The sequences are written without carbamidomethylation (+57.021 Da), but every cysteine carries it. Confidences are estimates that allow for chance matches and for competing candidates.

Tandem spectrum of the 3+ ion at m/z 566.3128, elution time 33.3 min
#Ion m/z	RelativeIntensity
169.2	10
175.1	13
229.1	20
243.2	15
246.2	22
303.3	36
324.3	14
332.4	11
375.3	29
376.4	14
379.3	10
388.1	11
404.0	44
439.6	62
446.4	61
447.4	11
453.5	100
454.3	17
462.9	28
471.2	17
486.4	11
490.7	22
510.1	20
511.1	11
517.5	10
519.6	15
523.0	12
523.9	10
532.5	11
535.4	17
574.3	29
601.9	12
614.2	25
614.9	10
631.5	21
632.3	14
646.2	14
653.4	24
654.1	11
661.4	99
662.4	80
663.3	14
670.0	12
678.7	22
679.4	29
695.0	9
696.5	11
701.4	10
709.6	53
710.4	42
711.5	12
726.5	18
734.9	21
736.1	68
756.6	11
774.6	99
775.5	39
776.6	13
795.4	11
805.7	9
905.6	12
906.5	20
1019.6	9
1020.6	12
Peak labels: y1 +R (175.1), y2 +A (246.2), y3 +E (375.3), y4 +A (446.4), y5 +Q (574.3), y6 +S (661.4), y7 +L (774.6), y7++ (388.1), y11++ (614.2), y12++ +E (678.7), y13++ +L (734.9), b2 +EV (229.1), b4 +LE (471.2), b3-H2O (324.3), b8-H2O++ or b4-H2O (453.5), y4 M+1 (447.4), y7 M+1 (775.5)
First choice: EVLEKQPVLSQAEAR - very strong
Chemical formula: C73H125N21O25; Theoretical neutral mass: 1695.9155 Da; Precursor error: +0.6 ppm; Backbone bonds with an ion: 10 of 14

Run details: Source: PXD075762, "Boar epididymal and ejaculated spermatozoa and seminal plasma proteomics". The biological material was derived from Sus scrofa domesticus. Experimental condition: strain: Pietrain; material: epididymal spermatozoa; health: mature fertile; fraction: gel band 14; extract: SDS extraction, SDS-PAGE in-gel tryptic digest. The proteins were cleaved with trypsin. Recorded with CID fragmentation (instrument: LTQ Orbitrap Velos). Fragment tolerance: 0.5 m/z.